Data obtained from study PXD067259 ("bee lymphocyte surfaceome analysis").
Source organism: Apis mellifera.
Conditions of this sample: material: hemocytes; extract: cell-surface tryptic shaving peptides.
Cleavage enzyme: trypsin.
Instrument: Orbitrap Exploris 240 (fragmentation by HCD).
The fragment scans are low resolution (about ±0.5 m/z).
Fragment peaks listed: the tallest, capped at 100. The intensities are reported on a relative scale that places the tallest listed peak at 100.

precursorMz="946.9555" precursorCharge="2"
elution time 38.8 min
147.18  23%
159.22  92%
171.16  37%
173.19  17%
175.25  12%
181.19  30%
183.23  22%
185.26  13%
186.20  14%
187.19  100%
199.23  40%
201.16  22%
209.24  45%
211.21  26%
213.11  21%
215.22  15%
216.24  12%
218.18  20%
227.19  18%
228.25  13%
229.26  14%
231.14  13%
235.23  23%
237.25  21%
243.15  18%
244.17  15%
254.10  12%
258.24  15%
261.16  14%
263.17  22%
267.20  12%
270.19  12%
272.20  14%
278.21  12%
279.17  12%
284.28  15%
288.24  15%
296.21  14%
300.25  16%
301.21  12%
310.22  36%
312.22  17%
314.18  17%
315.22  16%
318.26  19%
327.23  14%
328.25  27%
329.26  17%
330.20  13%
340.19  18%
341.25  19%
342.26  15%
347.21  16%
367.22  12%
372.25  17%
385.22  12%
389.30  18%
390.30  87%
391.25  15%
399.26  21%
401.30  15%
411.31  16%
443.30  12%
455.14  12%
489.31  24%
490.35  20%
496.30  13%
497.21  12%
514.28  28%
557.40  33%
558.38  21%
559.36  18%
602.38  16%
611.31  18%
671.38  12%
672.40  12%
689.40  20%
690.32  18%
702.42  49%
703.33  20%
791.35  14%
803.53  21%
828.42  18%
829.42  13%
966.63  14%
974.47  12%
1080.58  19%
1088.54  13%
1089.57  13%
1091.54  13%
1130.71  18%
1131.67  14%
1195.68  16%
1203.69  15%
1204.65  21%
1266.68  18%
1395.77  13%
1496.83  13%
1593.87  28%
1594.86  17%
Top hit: SVIPTEADNYNSLVHAY, probability 0.99
Modifications: none
Formula: C84H125N21O29
Calculated mass: 1891.8952 Da
Explained intensity: 30%
Bond coverage: 13 of 16
From protein: alpha-glucosidase (552381, A0A7M7RD50)
Taxon: Apis mellifera
Specificity: one end was not made by the enzyme
Residues whose order the peaks leave open: S1-V2, H15-Y17
What each peak is: b(2) = 187.19 | a(2) = 159.22 | y(3) = 390.30 | y(14) = 1593.87 | y(4) = 489.31 | y(2)-H2O = 235.23 | b(11) = 1204.65 | y(7) = 803.53 | y(6) = 689.40 | y(9) = 1080.58 | y(11) = 1266.68 | y(3)-H2O = 372.25 | y(14) iso1 = 1594.86 | y(5) = 602.38 | b(3) = 300.25 | y(10) = 1195.68 | y(3) iso1 = 391.25 | y(8) = 966.63 | a(3) = 272.20 | y(12) = 1395.77 | y(13) = 1496.83